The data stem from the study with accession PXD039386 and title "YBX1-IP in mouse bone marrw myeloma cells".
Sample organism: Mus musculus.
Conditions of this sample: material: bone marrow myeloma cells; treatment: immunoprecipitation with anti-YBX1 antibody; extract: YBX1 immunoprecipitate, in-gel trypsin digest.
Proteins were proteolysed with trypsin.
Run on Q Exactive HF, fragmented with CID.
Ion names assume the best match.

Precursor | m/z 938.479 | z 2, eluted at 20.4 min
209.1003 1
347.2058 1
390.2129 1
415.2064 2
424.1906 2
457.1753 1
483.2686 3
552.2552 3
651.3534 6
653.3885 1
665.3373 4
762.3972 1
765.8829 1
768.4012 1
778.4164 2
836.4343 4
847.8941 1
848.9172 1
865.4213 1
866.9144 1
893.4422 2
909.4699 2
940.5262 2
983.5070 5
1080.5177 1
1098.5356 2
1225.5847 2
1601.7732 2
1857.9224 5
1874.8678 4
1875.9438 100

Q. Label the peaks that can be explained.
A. 483.2686 y4, 651.3534 y6, 836.4343 y8, 983.5070 y9, 1098.5356 y10, 762.3972 y15 2+, 209.1003 b2, 424.1906 b5, 552.2552 b7, 665.3373 b8, 778.4164 b9, 893.4422 b10, 1225.5847 b13, 765.8829 b16 2+, 1601.7732 b17, 865.4213 b18 2+, 1080.5177 y10-H2O, 1875.9438 p

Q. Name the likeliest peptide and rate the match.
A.
  HAGSAGALLDFGQPAHAQK, probability 99%